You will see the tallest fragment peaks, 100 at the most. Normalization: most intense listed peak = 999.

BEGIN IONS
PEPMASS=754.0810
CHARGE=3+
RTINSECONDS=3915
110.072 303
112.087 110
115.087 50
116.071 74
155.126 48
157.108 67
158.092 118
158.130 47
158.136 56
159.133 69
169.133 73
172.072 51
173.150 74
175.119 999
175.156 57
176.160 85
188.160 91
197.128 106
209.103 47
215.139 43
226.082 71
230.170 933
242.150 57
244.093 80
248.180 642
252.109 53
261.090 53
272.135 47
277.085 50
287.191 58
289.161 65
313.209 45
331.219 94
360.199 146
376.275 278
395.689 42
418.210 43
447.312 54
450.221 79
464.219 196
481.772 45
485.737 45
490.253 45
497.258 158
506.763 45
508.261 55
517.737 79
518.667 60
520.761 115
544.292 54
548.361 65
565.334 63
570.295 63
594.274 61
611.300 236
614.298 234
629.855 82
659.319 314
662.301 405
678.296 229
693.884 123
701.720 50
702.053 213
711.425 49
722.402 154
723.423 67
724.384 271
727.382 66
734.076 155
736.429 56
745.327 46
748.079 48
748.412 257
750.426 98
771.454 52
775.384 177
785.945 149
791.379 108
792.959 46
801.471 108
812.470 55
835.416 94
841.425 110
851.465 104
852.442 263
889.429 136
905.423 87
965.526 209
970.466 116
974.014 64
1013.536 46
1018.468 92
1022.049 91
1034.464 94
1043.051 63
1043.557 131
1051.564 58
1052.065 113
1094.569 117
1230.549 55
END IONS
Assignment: [TMT6plex]-GQEDLK[TMT6plex]EQLAMVERR
How sure: 0.99
Calculated monoisotopic mass: 2259.2411 Da
Precursor error: -8.8 ppm
Intensity explained: 33%
Cleavages seen: 11 of 14
Precursor neutral mass: 2259.221 Da
Residues whose order the peaks leave open: Q2-E3, L5-K6, V12-E13
Peak identities: 175.119 [y1]; 331.219 [y2]; 801.471 [y11++]; 287.191 [b1]; 544.292 [b3]; 659.319 [b4]; 565.334 [b6++]; 629.855 [b7++]; 693.884 [b8++]; 750.426 [b9++]; 785.945 [b10++]; 851.465 [b11++]; 965.526 [b13++]; 157.108 [y1-H2O]; 158.092 [y1-NH3]; 313.209 [y2-H2O]; 792.959 [y11-NH3++]; 748.079 [precursor-H2O+++]; 748.412 [precursor-NH3+++]; 112.087 [immonium R-NH3]; 230.170 [intact tag]
Probably mixed in: [TMT6plex]-M[Oxidation]EGDLNEMEIQLNHANR, charge 3, m/z 753.69; its peaks: 289.161 [y2]; 360.199 [y3]; 497.258 [y4]; 611.300 [y5]; 678.296 [b4]; 724.384 [y6]; 791.379 [b5]; 852.442 [y7]; 905.423 [b6]; 1034.464 [b7]; 1094.569 [y9]

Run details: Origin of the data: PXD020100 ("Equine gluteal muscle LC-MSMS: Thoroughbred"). The sample was prepared from Equus caballus. Snap-frozen gluteus medius lysed in RIPA with protease inhibitors, FASP trypsin digestion, TMT11 labelling, fractionation, 125 min PepMap RSLC nanoLC, Q Exactive HF-X, top-20 HCD (120k MS1, 45k MS2). Enzymatic digestion was performed using trypsin.